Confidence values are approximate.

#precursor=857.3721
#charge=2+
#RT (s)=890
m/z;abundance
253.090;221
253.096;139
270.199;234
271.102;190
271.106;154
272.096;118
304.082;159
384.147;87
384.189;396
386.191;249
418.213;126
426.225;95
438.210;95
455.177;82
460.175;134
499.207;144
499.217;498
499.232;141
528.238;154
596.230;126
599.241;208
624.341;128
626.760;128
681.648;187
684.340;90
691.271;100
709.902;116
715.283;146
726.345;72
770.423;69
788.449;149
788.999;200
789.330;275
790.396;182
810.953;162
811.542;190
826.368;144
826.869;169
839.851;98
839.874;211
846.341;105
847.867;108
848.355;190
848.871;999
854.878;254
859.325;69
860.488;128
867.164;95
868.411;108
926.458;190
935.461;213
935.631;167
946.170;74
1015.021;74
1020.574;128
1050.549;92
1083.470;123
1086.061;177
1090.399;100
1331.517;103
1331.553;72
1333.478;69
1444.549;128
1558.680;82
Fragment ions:
  253.10 y(2)-H2O
  271.10 y(2)
  384.19 y(3)
  499.22 y(4)
  596.23 y(5)-H2O
  624.34 b(5)
  715.28 y(6)
  846.34 y(7)
  848.36 parent-H2O 2+
  848.87 parent-NH3 2+
  868.41 b(7)
  1083.47 b(9)-NH3
  1090.40 y(9)
  1444.55 y(12)
  1558.68 b(13)
Rank 1: IRPQEEDMTDDLDH (0.99)
Formula: C69H108N20O29S; Calculated mass: 1712.7312 Da; Precursor error: -0.9 ppm; Share of listed intensity explained: 33%; Cleavages seen: 8 of 13; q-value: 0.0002; Source protein: Glycine N-acyltransferase-like protein Keg1 (Keg1, Q9DCY0); Organism: Mus musculus; Neutral mass: 1712.730 Da; Order not fixed by the main ion series: I1-R2, P3-E5, E6-D7, T9-D10

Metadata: Sampled organism(s): Mus musculus. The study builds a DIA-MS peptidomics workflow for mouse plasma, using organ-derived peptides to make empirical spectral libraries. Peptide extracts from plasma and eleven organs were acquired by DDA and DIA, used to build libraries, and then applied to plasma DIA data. Sample details: material: kidney; extract: endogenous peptide extract. Enzyme field: none; sample not digested. Measurements were performed with timsTOF HT as the instrument.